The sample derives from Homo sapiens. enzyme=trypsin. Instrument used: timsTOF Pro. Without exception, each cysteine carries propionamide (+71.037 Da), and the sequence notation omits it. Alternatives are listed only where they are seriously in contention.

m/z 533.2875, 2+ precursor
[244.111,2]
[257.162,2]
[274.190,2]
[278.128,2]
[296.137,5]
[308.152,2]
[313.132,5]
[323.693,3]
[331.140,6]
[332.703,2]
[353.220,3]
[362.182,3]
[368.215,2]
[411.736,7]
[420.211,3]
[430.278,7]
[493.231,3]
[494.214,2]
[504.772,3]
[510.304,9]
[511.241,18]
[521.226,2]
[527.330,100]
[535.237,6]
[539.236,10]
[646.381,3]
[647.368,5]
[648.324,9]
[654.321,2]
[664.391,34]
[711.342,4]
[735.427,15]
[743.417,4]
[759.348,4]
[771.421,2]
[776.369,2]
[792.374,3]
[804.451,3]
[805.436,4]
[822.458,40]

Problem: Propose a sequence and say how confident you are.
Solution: GWSAHPGVVR
Estimated confidence: very strong

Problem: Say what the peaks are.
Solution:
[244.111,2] [b2]
[257.162,2] [y2-NH3]
[274.190,2] [y2]
[278.128,2] [?]
[296.137,5] [int SAH]
[308.152,2] [?]
[313.132,5] [b3-H2O]
[323.693,3] [?]
[331.140,6] [b3]
[332.703,2] [y6^2+]
[353.220,3] [int PGVV]
[362.182,3] [?]
[368.215,2] [y7^2+]
[411.736,7] [y8^2+]
[420.211,3] [?]
[430.278,7] [y4]
[493.231,3] [?]
[494.214,2] [?]
[504.772,3] [y9^2+]
[510.304,9] [y5-NH3]
[511.241,18] [a5]
[521.226,2] [b5-H2O]
[527.330,100] [y5]
[535.237,6] [?]
[539.236,10] [b5]
[646.381,3] [?]
[647.368,5] [y6-NH3]
[648.324,9] [?]
[654.321,2] [?]
[664.391,34] [y6]
[711.342,4] [?]
[735.427,15] [y7]
[743.417,4] [?]
[759.348,4] [?]
[771.421,2] [?]
[776.369,2] [?]
[792.374,3] [b8]
[804.451,3] [y8-H2O]
[805.436,4] [y8-NH3]
[822.458,40] [y8]

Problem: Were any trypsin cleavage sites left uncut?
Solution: No missed sites.

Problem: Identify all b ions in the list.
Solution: b2, b3, b5 and b8.